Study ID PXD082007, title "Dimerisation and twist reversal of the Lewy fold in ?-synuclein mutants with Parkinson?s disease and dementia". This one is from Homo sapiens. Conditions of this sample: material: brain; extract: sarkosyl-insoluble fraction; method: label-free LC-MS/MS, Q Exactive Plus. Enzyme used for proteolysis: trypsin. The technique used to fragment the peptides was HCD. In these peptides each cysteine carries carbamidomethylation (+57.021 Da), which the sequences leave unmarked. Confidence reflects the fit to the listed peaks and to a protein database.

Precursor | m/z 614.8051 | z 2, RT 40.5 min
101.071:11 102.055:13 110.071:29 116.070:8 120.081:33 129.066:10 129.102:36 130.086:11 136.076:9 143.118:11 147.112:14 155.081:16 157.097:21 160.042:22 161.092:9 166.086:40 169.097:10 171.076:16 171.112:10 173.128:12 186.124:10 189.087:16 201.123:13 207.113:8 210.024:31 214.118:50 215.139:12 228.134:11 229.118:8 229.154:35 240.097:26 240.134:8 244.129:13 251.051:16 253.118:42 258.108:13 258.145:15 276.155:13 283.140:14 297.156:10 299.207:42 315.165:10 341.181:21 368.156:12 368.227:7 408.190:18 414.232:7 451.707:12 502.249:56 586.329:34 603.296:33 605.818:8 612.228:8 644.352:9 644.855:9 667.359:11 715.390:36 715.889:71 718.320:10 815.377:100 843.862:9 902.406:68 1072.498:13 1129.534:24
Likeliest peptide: VGGLSPDTPEEK (confidence 99%)
Modified residues: none
Monoisotopic mass: 1227.5983 Da
Explained intensity: 40%
Backbone bonds with an ion: 10 of 11
Source protein: Heterogeneous nuclear ribonucleoprotein D0 (HNRNPD, Q14103)
Organism: Homo sapiens
Neutral mass: 1227.596 Da
Peak assignments:
101.071 11 ?
102.055 13 imm(E)
110.071 29 ?
116.070 8 ?
120.081 33 ?
129.066 10 ?
129.102 36 a(2)
130.086 11 y(1)-NH3
136.076 9 ?
143.118 11 ?
147.112 14 y(1)
155.081 16 ?
157.097 21 b(2)
160.042 22 ?
161.092 9 ?
166.086 40 ?
169.097 10 ?
171.076 16 ?
171.112 10 ?
173.128 12 ?
186.124 10 a(3)
189.087 16 ?
201.123 13 ?
207.113 8 ?
210.024 31 ?
214.118 50 b(3)
215.139 12 ?
228.134 11 GGL internal
229.118 8 ?
229.154 35 ?
240.097 26 ?
240.134 8 ?
244.129 13 ?
251.051 16 ?
253.118 42 ?
258.108 13 ?
258.145 15 y(2)-H2O
276.155 13 y(2)
283.140 14 ?
297.156 10 ?
299.207 42 ?
315.165 10 GGLS internal
341.181 21 ?
368.156 12 ?
368.227 7 ?
408.190 18 y(7)++
414.232 7 b(5)
451.707 12 y(8)++
502.249 56 y(4)
586.329 34 ?
603.296 33 y(5)
605.818 8 ?
612.228 8 ?
644.352 9 ?
644.855 9 ?
667.359 11 ?
715.390 36 ?
715.889 71 ?
718.320 10 y(6)
815.377 100 y(7)
843.862 9 ?
902.406 68 y(8)
1072.498 13 ?
1129.534 24 y(11)